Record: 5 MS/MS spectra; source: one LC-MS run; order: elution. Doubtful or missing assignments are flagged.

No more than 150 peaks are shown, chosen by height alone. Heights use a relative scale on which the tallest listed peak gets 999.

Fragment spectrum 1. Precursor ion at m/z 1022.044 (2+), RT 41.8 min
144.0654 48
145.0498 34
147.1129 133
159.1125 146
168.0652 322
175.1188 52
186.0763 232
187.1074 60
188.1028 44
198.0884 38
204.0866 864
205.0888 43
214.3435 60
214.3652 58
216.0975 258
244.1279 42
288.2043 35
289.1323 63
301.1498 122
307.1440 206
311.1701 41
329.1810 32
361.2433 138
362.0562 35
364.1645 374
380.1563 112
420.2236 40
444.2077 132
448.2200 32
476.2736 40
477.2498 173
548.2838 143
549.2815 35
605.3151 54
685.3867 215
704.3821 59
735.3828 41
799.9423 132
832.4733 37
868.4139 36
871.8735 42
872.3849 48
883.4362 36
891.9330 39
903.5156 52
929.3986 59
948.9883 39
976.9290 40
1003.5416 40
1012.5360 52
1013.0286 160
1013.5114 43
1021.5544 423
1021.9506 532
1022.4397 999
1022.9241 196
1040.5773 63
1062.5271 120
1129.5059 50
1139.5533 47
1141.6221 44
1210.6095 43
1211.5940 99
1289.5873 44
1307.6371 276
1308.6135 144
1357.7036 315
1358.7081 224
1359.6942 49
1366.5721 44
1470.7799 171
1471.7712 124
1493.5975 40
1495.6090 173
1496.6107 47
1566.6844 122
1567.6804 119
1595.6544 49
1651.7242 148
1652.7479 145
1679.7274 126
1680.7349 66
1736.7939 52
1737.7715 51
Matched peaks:
- 147.1129: y1 +K
- 361.2433: y3 +TL
- 476.2736: y4 +D
- 605.3151: y5 +E
- 704.3821: y6 +V
- 832.4733: y7 +K
- 903.5156: y8 +A
- 1040.5773: y9 +H
- 1141.6221: y10 +T
- 1357.7036: y12 +SE
- 1470.7799: y13 +I
- 799.9423: y14^2 +K
- 216.0975: b2 +NT
- 329.1810: b3 +L
- 444.2077: b4 +D
- 685.3867: b6 +KI
- 1139.5533: b10
- 1210.6095: b11 +A
- 891.9330: b16^2
- 198.0884: b2-H2O
- 311.1701: b3-H2O
- 188.1028: a2
- 1012.5360: precursor-H2O^2
- 1013.0286: precursor-NH3^2
- 1358.7081: y12 M+1
- 1471.7712: y13 M+1
Candidates:
1. NTLDKISETHAKVEDTLK as its M+1 isotope	99%
Mods: none
Cleavages seen: 15 of 17

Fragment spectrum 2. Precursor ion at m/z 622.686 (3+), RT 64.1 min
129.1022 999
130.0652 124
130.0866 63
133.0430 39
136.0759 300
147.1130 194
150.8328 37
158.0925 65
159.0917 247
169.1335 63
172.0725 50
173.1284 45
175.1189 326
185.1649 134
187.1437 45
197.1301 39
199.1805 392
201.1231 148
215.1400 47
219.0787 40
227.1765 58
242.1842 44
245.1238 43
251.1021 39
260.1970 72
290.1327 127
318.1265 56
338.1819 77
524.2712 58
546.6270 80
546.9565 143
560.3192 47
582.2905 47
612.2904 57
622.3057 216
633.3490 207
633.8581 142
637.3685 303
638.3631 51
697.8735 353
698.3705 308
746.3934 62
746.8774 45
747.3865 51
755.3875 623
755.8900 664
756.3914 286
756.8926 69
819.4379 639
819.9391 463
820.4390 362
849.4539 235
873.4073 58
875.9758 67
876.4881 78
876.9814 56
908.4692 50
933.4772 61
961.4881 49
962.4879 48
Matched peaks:
- 175.1189: y1 +R
- 637.3685: y5
- 849.4539: y7 +PD
- 633.3490: y10^2 +FLR
- 697.8735: y11^2 +E
- 755.3875: y12^2 +D
- 819.4379: y13^2 +K
- 546.6270: y13^3
- 875.9758: y14^2 +L
- 227.1765: b2 +LL
- 158.0925: y1-NH3
- 245.1238: y2-NH3
- 746.3934: y12-H2O^2
- 746.8774: y12-NH3^2
- 169.1335: b3-H2O^2
- 199.1805: a2
- 242.1842: int LK
- 251.1021: int YS
- 136.0759: imm(Y)
- 546.9565: y13^3 M+1
- 698.3705: y11^2 M+1
- 755.8900: y12^2 M+1
- 756.3914: y12^2 M+2
- 756.8926: y12^2 M+3
- 819.9391: y13^2 M+1
- 820.4390: y13^2 M+2
Candidates:
1. LLKDEFLRPDLVYSR as its M+2 isotope	99%
Mods: none
Cleavages seen: 8 of 14

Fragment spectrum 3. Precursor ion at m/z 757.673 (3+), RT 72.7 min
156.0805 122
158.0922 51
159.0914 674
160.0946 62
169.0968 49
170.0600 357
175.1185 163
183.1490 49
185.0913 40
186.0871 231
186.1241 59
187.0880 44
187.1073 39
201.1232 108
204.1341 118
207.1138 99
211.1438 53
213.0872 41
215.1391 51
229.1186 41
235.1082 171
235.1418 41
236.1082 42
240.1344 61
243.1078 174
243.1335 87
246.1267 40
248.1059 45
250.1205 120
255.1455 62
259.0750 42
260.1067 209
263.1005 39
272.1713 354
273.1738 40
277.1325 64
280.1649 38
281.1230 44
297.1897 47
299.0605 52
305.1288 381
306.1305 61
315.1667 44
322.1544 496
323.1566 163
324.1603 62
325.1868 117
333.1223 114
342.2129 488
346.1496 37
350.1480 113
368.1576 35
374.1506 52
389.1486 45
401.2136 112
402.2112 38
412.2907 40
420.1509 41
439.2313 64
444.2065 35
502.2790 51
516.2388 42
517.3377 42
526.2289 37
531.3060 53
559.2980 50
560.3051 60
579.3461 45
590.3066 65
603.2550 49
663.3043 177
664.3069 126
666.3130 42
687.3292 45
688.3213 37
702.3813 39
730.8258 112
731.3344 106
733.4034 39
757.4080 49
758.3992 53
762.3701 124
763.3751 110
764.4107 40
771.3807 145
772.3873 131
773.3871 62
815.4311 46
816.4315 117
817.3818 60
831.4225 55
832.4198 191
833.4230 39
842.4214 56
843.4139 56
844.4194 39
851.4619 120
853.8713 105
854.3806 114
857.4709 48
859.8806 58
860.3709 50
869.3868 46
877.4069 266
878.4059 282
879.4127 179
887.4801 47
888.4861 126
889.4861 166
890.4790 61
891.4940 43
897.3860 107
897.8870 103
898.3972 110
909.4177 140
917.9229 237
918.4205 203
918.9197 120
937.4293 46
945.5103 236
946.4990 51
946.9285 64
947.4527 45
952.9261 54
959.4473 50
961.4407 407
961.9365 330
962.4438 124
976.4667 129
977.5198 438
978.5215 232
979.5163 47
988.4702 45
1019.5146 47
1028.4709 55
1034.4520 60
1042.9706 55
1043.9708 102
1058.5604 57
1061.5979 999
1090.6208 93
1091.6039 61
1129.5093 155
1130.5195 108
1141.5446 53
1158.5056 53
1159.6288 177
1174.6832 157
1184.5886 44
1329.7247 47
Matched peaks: no assignments
Candidates: no reliable match

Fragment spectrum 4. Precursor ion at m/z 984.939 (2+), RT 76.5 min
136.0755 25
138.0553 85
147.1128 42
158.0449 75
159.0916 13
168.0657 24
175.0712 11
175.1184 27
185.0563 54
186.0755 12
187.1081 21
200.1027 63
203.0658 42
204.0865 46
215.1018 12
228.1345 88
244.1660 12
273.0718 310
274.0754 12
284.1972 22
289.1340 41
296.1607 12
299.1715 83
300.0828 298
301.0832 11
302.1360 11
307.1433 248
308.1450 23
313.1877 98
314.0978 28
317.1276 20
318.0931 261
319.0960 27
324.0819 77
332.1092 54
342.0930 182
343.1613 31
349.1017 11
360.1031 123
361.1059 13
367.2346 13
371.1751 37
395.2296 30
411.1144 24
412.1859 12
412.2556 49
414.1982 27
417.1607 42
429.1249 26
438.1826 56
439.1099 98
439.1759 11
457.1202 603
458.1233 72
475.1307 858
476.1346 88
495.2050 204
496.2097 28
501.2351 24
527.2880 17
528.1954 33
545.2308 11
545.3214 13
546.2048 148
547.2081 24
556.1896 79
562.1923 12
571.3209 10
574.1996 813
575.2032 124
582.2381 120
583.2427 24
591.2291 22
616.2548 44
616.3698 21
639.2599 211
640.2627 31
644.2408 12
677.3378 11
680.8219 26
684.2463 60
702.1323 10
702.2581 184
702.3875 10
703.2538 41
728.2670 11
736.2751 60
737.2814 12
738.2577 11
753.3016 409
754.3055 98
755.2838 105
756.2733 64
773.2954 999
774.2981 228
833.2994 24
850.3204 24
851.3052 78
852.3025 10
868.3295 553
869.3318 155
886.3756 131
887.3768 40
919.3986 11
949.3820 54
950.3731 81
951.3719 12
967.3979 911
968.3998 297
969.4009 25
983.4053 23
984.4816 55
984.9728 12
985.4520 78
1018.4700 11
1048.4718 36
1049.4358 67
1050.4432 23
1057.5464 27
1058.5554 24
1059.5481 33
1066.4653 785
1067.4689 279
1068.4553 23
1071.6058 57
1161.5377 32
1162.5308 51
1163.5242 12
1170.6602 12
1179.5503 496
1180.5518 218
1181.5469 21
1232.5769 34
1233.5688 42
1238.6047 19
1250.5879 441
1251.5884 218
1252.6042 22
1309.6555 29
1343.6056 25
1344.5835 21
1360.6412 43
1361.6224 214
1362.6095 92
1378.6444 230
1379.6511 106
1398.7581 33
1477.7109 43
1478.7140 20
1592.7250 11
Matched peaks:
- 147.1128: y1 +K
- 307.1433: y2 +C(cam)
- 438.1826: y3 +M
- 495.2050: y4 +G
- 582.2381: y5 +S
- 639.2599: y6 +G
- 753.3016: y7 +N
- 868.3295: y8 +D
- 967.3979: y9 +V
- 318.0931: b3 +DDS
- 289.1340: y2-H2O
- 736.2751: y7-NH3
- 850.3204: y8-H2O
- 851.3052: y8-NH3
- 949.3820: y9-H2O
- 950.3731: y9-NH3
- 300.0828: b3-H2O
- 203.0658: a2
- 349.1017: int GMC(cam)
- 301.0832: b3-H2O M+1
- 308.1450: y2 M+1
- 319.0960: b3 M+1
- 496.2097: y4 M+1
- 583.2427: y5 M+1
- 640.2627: y6 M+1
- 737.2814: y7-NH3 M+1
- 754.3055: y7 M+1
- 852.3025: y8-NH3 M+1
- 869.3318: y8 M+1
- 951.3719: y9-NH3 M+1
- 968.3998: y9 M+1
- 969.4009: y9 M+2
Candidates:
1. DDSDFPPILVDNGSGMC(cam)K as its M+2 isotope	40%
2. DDSDFPPIVLDNGSGMC(cam)K as its M+2 isotope	30%
3. another sequence or form	30%
These differ by one swap of neighbours.

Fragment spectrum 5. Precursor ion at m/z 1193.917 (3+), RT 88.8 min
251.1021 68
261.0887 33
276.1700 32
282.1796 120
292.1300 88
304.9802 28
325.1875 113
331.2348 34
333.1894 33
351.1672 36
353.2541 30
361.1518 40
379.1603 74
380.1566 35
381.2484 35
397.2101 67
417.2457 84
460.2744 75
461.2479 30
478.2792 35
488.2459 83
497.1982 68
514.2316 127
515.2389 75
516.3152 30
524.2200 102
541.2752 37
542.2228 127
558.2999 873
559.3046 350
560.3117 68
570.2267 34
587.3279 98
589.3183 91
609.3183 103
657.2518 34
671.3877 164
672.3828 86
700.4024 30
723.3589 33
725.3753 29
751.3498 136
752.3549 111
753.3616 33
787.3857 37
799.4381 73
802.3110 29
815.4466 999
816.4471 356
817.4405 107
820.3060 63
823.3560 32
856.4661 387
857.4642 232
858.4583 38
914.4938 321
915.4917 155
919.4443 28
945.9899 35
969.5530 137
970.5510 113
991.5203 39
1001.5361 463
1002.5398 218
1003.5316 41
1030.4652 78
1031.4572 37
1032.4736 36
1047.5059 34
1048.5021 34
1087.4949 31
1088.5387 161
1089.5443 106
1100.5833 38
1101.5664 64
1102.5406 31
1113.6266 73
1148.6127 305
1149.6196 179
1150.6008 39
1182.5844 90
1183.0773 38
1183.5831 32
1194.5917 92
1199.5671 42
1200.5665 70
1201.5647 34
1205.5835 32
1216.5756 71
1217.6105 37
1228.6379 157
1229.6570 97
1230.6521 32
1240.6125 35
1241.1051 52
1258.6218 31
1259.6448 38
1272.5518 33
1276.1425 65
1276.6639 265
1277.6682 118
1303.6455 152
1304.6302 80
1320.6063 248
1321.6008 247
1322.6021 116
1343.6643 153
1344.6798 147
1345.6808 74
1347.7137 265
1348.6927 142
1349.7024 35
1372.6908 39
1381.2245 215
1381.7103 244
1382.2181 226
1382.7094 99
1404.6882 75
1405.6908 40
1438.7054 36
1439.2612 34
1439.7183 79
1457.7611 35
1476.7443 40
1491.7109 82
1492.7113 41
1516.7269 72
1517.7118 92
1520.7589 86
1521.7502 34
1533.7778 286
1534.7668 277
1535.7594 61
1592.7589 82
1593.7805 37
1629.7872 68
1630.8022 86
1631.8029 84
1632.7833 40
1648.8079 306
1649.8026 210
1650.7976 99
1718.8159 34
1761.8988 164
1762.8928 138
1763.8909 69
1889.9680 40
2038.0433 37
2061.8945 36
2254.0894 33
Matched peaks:
- 276.1700: y2 +TR
- 333.1894: y3 +G
- 461.2479: y4 +Q
- 558.2999: y5 +P
- 671.3877: y6 +I
- 799.4381: y7 +Q
- 856.4661: y8 +G
- 969.5530: y9 +I
- 1100.5833: y10 +M
- 1228.6379: y11 +Q
- 1343.6643: y12 +D
- 751.3498: b6
- 919.4443: b8 +PA
- 1047.5059: b9 +Q
- 1205.5835: b11 +GT
- 1320.6063: b12 +D
- 1516.7269: b14 +PV
- 1629.7872: b15 +L
- 541.2752: y5-NH3
- 1439.7183: y13-NH3
- 1030.4652: b9-NH3
- 1087.4949: b10-NH3
- 723.3589: a6
- 559.3046: y5 M+1
- 560.3117: y5 M+2
- 752.3549: b6 M+1
- 753.3616: b6 M+2
- 857.4642: y8 M+1
- 970.5510: y9 M+1
- 1048.5021: b9 M+1
- 1321.6008: b12 M+1
- 1322.6021: b12 M+2
- 1630.8022: b15 M+1
- 1631.8029: b15 M+2
Candidates:
1. FNFRGEPAQGTDPVLTMEMIDQMIGQIPQGTR as its M+2 isotope	99%
Mods: none
Cleavages seen: 18 of 31

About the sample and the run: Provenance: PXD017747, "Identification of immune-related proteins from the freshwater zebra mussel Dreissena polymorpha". The sample derives from Dreissena polymorpha. Proteins were subjected to digestion with trypsin. The mass spectrometer used for acquisition was Q Exactive HF.